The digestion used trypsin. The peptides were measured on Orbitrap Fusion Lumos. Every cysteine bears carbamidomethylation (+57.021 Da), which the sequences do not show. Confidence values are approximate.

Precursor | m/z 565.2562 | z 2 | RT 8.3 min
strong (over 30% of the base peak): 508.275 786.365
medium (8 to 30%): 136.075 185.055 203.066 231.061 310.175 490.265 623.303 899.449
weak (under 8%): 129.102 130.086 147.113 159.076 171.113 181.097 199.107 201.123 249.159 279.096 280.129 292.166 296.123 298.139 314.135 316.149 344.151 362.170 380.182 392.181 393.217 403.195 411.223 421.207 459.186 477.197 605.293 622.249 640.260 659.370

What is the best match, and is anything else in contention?
1. DDIYDPTYK (prob. 99%)

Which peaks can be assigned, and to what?
147.113 = y1 +K, 310.175 = y2 +Y, 411.223 = y3 +T, 508.275 = y4 +P, 623.303 = y5 +D, 786.365 = y6 +Y, 899.449 = y7 +I, 231.061 = b2 +DD, 129.102 = y1-H2O, 130.086 = y1-NH3, 292.166 = y2-H2O, 393.217 = y3-H2O, 490.265 = y4-H2O, 605.293 = y5-H2O, 203.066 = a2, 316.149 = a3, 171.113 = internal PT-CO, 181.097 = internal PT-H2O, 199.107 = internal PT, 279.096 = internal YD, 296.123 = internal DPT-H2O, 314.135 = internal DPT, 362.170 = internal PTY, 392.181 = internal DIY, 477.197 = internal YDPT, 136.075 = imm(Y)

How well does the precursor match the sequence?
Calculation gives m/z 565.2560, hence an error of +0.3 ppm.